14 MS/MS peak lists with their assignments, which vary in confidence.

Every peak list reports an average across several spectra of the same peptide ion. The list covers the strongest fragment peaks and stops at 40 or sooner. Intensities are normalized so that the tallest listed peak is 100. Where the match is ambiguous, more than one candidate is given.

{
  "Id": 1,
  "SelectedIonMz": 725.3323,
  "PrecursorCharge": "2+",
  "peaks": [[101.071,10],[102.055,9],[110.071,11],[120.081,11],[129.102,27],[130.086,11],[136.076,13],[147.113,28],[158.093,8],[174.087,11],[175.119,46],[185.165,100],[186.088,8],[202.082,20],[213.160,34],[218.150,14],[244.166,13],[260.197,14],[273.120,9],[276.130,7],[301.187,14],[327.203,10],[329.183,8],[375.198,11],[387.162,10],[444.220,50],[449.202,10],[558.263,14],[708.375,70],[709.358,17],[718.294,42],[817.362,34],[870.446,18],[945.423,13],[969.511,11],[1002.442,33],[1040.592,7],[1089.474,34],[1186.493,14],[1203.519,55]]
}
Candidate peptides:
1) VINSGQVC[Carbamidomethyl]NCAER | 0.90
Source protein: Lactaldehyde dehydrogenase (aldA, P25553) | Location: 278-290 | Taxon: Escherichia coli | Order not shown by the fragments: V1-I2, S4-C10, A11-E12
Peak assignments:
* 101.071 = imm Q
* 102.055 = imm E
* 158.093 = y1-NH3
* 175.119 = y1
* 185.165 = a2
* 213.160 = b2
* 273.120 = int(SGQ)
* 327.203 = b3
* 375.198 = y3
* 387.162 = int(NSGQ)

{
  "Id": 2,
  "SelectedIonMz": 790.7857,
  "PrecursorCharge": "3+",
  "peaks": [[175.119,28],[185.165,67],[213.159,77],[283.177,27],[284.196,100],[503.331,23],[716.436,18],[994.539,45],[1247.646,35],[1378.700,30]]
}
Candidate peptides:
1) VIAVPGKLTLMSDDLTNVTVKR | 0.90
Source protein: Uncharacterized lipoprotein YedD (yedD, P31063) | Location: 73-94 | Taxon: Escherichia coli | Order not shown by the fragments: V1-I2, P5-L10, S12-T16, N17-V18, T19-K21
Peak assignments:
* 175.119 = y1
* 185.165 = a2
* 213.159 = b2
* 283.177 = int(PGK)
* 284.196 = b3
* 503.331 = y4
* 716.436 = y6
* 994.539 = y18 2+
* 1247.646 = y11
* 1378.700 = y12

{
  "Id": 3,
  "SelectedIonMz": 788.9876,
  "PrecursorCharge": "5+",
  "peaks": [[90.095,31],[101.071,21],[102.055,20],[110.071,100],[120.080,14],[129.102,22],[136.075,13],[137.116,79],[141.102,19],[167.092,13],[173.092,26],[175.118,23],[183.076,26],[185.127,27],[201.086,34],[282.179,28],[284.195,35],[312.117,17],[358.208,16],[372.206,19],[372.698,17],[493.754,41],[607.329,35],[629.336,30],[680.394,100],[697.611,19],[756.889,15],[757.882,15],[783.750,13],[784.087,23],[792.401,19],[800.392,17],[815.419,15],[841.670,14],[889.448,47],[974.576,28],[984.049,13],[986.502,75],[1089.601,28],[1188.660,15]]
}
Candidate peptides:
1) VHRVN[Deamidated]HAPANAQEHEAARPSPQHQYQPPYASAQPR | 0.85
Source protein: Cell division protein ZipA (zipA, P77173) | Location: 68-102 | Taxon: Escherichia coli | Order not shown by the fragments: V1-N5, P8-Q22, H23-Q26, A30-P34
Peak assignments:
* 101.071 = imm Q
* 102.055 = imm E
* 110.071 = imm H
* 136.075 = imm Y
* 175.118 = y1
* 372.698 = b6 2+
* 493.754 = y9 2+
* 607.329 = b5
* 629.336 = y6
* 792.401 = y7
* 800.392 = b22 3+
* 815.419 = b7
* 889.448 = y8
* 986.502 = y9

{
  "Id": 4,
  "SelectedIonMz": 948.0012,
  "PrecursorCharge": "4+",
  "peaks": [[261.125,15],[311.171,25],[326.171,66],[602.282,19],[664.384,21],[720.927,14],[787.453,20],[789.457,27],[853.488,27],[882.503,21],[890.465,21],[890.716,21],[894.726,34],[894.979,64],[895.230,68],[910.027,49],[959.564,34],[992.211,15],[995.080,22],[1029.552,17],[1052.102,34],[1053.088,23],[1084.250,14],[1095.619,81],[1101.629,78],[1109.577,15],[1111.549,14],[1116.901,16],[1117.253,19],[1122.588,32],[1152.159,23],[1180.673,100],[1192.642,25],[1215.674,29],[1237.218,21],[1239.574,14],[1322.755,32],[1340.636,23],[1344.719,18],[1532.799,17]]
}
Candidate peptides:
1) VNPIDFENSEGNLGLSNAVLQHLASKLPVSRWQR | 0.99
Source protein: Adenylosuccinate lyase (purB, P0AB89) | Location: 302-335 | Taxon: Escherichia coli | Order not shown by the fragments: V1-N2, F6-E7, N8-E10, G11-N12, A24-R34
Peak assignments:
* 311.171 = b3
* 326.171 = int(PID)
* 602.282 = int(PIDFE)
* 664.384 = y11 2+
* 720.927 = y12 2+
* 787.453 = y21 3+
* 789.457 = y13 2+
* 853.488 = y14 2+
* 894.726 = y32 4+
* 894.979 = y32 4+ M+1
* 895.230 = y32 4+ M+2
* 910.027 = y15 2+
* 959.564 = y16 2+
* 992.211 = y27 3+
* 995.080 = y17 2+
* 1052.102 = y18 2+
* 1084.250 = y29 3+
* 1095.619 = y19 2+
* 1122.588 = y30 3+
* 1152.159 = y20 2+
* 1180.673 = y21 2+
* 1192.642 = y32 3+
* 1237.218 = y22 2+
* 1322.755 = y24 2+

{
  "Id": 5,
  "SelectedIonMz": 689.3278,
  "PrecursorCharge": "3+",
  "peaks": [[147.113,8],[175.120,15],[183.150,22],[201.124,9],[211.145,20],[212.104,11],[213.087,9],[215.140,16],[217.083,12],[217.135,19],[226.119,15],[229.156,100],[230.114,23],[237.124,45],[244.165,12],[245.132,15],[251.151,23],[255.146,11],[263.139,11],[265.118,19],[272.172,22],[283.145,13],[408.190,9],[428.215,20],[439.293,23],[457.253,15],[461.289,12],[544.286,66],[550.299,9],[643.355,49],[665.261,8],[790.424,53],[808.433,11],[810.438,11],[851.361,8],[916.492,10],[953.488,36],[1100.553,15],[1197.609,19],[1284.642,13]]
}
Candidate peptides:
1) TYMDTAVSPFYFVSNAPR | 0.99
Source protein: Cell shape-determining protein MreC (mreC, P16926) | Location: 40-57 | Taxon: Escherichia coli | Order not shown by the fragments: T1-Y2, M3-V7, N15-A16
Peak assignments:
* 175.120 = y1
* 217.083 = int(DT)
* 217.135 = int(PF-CO)
* 237.124 = a2
* 245.132 = int(PF)
* 255.146 = y2-NH3
* 265.118 = b2
* 272.172 = y2
* 283.145 = int(NAP)
* 408.190 = int(PFY)
* 457.253 = y4
* 544.286 = y5
* 643.355 = y6
* 665.261 = b6-H2O
* 790.424 = y7
* 851.361 = b8-H2O
* 953.488 = y8
* 1100.553 = y9
* 1197.609 = y10
* 1284.642 = y11

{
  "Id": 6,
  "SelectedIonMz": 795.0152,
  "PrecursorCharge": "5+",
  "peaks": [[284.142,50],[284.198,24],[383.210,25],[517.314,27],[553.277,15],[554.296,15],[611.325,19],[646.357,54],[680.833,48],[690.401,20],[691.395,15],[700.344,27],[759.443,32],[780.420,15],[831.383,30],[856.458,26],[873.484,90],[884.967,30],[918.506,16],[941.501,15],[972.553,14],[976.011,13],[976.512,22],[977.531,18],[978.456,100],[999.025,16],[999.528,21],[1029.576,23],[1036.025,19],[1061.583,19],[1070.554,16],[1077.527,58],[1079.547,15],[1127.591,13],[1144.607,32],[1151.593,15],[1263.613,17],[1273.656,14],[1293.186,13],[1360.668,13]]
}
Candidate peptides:
1) VALYGIDYLMKDKLAQFTSLQADLEN[Deamidated]GVNLEQTIR | 0.90
Source protein: Formate acetyltransferase 1 (pflB, P09373) | Location: 185-219 | Taxon: Escherichia coli | Order not shown by the fragments: V1-L3, Y4-D23, Q32-R35
Peak assignments:
* 284.198 = b3
* 517.314 = y4
* 646.357 = y5
* 759.443 = y6
* 856.458 = y7-NH3
* 873.484 = y7
* 972.553 = y8
* 1029.576 = y9
* 1070.554 = b19-H2O 2+
* 1127.591 = y10-NH3
* 1144.607 = y10
* 1273.656 = y11
* 1293.186 = b23 2+

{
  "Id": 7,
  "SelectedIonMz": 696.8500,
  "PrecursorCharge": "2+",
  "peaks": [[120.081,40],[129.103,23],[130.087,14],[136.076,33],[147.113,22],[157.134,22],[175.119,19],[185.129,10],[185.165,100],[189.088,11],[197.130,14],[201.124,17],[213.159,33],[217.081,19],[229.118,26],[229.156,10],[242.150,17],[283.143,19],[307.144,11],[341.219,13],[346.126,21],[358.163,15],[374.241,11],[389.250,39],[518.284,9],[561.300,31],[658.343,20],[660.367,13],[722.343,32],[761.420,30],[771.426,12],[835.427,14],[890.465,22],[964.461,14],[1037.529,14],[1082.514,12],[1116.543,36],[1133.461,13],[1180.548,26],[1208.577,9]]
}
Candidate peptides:
1) VISEEIGM[Oxidation]ELEK | 0.99
Source protein: Chaperonin GroEL (groEL, P0A6F5) | Location: 300-311 | Taxon: Escherichia coli | Order not shown by the fragments: V1-I2, S3-E4, G7-M8, E9-E11
Peak assignments:
* 129.103 = y1-H2O
* 130.087 = y1-NH3
* 147.113 = y1
* 185.165 = a2
* 213.159 = b2
* 346.126 = int(SEE)
* 518.284 = y4
* 658.343 = y6-CH4SO
* 722.343 = y6
* 771.426 = y7-CH4SO
* 835.427 = y7
* 964.461 = y8
* 1116.543 = y10-CH4SO
* 1180.548 = y10

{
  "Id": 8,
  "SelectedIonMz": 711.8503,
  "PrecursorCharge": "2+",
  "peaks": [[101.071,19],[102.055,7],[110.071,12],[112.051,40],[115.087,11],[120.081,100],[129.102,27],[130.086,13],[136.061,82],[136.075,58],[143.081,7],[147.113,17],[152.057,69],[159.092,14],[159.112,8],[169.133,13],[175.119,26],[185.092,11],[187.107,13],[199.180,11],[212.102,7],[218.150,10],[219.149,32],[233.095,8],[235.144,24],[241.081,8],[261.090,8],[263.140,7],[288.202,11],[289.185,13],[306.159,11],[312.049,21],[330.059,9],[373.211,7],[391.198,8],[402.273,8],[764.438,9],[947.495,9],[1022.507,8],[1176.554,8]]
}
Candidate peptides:
1) VFN[Deamidated]NN[Deamidated]GEMLIAAK | 0.55
2) VFNN[Deamidated]N[Deamidated]GEMLIAAK | 0.45
Source protein: Probable dimethyl sulfoxide reductase chain YnfF (ynfF, P77783) | Location: 735-747 | Taxon: Escherichia coli
Peak assignments (top candidate):
* 102.055 = imm E
* 120.081 = imm F
* 129.102 = y1-H2O
* 130.086 = y1-NH3
* 147.113 = y1
* 218.150 = y2
* 219.149 = a2
* 289.185 = y3
* 402.273 = y4
* 947.495 = y9
* 1176.554 = y11

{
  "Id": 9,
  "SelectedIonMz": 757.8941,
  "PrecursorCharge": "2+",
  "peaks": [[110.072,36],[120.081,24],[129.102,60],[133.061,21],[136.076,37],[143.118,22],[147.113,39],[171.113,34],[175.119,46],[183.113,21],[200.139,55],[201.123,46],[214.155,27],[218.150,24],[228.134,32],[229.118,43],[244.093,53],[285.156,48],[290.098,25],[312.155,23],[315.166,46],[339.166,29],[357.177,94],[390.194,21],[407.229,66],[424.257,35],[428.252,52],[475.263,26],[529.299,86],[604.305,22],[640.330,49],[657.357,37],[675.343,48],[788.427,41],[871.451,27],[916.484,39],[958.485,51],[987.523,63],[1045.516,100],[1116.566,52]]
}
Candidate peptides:
1) VAN[Deamidated]LEAQLAEAQTR | 0.99
Source protein: Protein GrpE (grpE, P09372) | Location: 44-57 | Taxon: Escherichia coli | Order not shown by the fragments: V1-A2, N3-L4, A11-T13
Peak assignments:
* 143.118 = a2
* 171.113 = b2
* 175.119 = y1
* 475.263 = y4
* 604.305 = y5
* 675.343 = y6
* 788.427 = y7
* 916.484 = y8
* 987.523 = y9
* 1116.566 = y10

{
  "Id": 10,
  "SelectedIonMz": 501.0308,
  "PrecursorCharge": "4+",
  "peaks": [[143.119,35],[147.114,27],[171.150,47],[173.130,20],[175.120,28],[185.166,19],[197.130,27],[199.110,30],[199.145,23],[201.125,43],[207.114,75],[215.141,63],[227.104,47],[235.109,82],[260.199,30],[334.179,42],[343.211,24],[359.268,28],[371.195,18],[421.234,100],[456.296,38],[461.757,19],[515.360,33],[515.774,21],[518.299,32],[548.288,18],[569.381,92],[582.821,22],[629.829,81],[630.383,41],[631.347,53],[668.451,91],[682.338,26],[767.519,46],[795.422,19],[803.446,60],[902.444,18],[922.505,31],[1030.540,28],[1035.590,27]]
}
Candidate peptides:
1) VEKDRPTLGFDIDGVVIK | 0.90
Order not shown by the fragments: V1-D11, G14-V15
Peak assignments:
* 147.114 = y1
* 201.125 = a2
* 260.199 = y2
* 359.268 = y3
* 371.195 = int(DGVV)
* 461.757 = b8-NH3 2+
* 515.360 = y5
* 548.288 = b15 3+
* 629.829 = b11 2+
* 630.383 = y6
* 922.505 = b8-NH3

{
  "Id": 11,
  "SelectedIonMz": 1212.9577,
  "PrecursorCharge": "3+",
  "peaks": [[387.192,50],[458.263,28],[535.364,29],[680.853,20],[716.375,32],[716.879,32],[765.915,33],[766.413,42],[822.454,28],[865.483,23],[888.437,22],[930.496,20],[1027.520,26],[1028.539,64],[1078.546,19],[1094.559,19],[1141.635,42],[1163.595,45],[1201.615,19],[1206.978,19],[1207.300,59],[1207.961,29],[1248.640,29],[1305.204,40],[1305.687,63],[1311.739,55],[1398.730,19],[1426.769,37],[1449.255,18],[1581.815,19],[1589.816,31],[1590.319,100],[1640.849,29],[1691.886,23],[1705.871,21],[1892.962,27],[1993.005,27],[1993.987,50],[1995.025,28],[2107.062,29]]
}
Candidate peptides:
1) VKETPNATWPVHAVITN[Deamidated]STYDGLLYNTDFIKK | 0.99
Source protein: Inducible lysine decarboxylase (cadA, P0A9H3) | Location: 289-320 | Taxon: Escherichia coli | Order not shown by the fragments: V1-E3, P5-A7, P10-H12, S18-T19, G22-L23, N26-D28, F29-K32
Peak assignments:
* 458.263 = b4
* 535.364 = y4
* 680.853 = b12 2+
* 716.375 = b13 2+
* 716.879 = b13 2+ M+1
* 765.915 = b14 2+
* 766.413 = b14 2+ M+1
* 822.454 = b15 2+
* 865.483 = y7
* 930.496 = b17 2+
* 1027.520 = b9
* 1028.539 = y8
* 1094.559 = y19-H2O 2+
* 1141.635 = y9
* 1163.595 = b21 2+
* 1206.978 = precursor-H2O 3+
* 1207.300 = precursor-NH3 3+
* 1248.640 = b23 2+
* 1305.687 = y23 2+
* 1311.739 = y11
* 1398.730 = y24 2+
* 1426.769 = y12
* 1449.255 = y25 2+
* 1581.815 = y28-NH3 2+
* 1589.816 = y13
* 1590.319 = y28 2+
* 1640.849 = y29 2+
* 1892.962 = y16
* 1993.987 = y17
* 2107.062 = y18

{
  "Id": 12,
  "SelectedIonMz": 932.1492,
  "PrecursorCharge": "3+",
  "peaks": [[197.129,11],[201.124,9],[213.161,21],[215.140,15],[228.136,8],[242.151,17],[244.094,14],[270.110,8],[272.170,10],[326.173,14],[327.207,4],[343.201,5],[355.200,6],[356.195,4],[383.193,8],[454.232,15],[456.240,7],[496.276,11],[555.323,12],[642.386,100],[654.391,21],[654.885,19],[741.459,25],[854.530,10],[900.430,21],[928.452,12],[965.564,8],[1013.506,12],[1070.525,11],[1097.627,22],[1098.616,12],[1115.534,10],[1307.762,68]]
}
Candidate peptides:
1) VINDKGEN[Deamidated]GWMEIPIDQLVPGDIIK | 0.80
2) VIN[Deamidated]DKGENGWMEIPIDQLVPGDIIK | 0.05
Peak assignments (top candidate):
* 197.129 = int(VP)
* 213.161 = b2
* 228.136 = int(IN)
* 242.151 = int(QL)
* 244.094 = int(DQ)
* 270.110 = int(PGD)
* 326.173 = int(PID)
* 327.207 = b3
* 383.193 = int(PGDI)
* 454.232 = int(PIDQ)
* 496.276 = int(PGDII)
* 642.386 = y6
* 654.391 = y12 2+
* 654.885 = y12 2+ M+1
* 741.459 = y7
* 854.530 = y8
* 928.452 = b9
* 965.564 = y9-NH3
* 1097.627 = y10
* 1098.616 = y10 M+1
* 1307.762 = y12

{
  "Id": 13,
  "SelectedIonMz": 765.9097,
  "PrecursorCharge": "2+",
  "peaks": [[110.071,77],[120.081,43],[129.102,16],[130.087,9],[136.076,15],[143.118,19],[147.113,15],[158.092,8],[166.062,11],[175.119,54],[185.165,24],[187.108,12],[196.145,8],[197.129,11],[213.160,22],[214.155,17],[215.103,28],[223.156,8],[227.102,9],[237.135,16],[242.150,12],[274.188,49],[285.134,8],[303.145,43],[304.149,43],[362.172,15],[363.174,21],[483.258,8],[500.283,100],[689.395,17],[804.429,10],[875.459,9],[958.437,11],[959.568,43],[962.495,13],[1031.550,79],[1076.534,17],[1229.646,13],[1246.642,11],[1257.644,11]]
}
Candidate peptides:
1) VALGLN[Deamidated]SAN[Deamidated]SINISR | 0.85
Source protein: Threonine synthase (thrC, P00934) | Location: 204-218 | Taxon: Escherichia coli | Order not shown by the fragments: V1-N6, S10-S14
Peak assignments:
* 143.118 = a2
* 158.092 = y1-NH3
* 175.119 = y1
* 689.395 = y6
* 804.429 = y7
* 875.459 = y8
* 962.495 = y9

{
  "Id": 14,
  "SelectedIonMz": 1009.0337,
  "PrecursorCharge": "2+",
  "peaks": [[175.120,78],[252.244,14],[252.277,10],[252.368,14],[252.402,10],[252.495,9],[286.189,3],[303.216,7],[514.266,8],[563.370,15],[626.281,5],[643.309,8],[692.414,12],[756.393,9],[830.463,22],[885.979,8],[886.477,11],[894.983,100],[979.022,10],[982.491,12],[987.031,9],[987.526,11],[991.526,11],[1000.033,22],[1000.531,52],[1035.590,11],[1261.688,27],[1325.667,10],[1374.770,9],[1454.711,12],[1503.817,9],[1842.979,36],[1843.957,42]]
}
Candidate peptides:
1) VEERELPELTEEFIKR | 0.99
Order not shown by the fragments: V1-E2, P7-E8, L9-E11, F13-I14
Peak assignments:
* 175.120 = y1
* 286.189 = y2-NH3
* 303.216 = y2
* 514.266 = b4
* 563.370 = y4
* 626.281 = b5-NH3
* 643.309 = b5
* 692.414 = y5
* 756.393 = b6
* 830.463 = y13 2+
* 885.979 = y14-H2O 2+
* 886.477 = y14-NH3 2+
* 894.983 = y14 2+
* 982.491 = b8
* 1000.033 = precursor-H2O 2+
* 1000.531 = precursor-NH3 2+
* 1035.590 = y8
* 1261.688 = y10
* 1325.667 = b11
* 1374.770 = y11
* 1454.711 = b12
* 1503.817 = y12

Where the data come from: Biological source: Escherichia coli. The peptide ions were fragmented by HCD.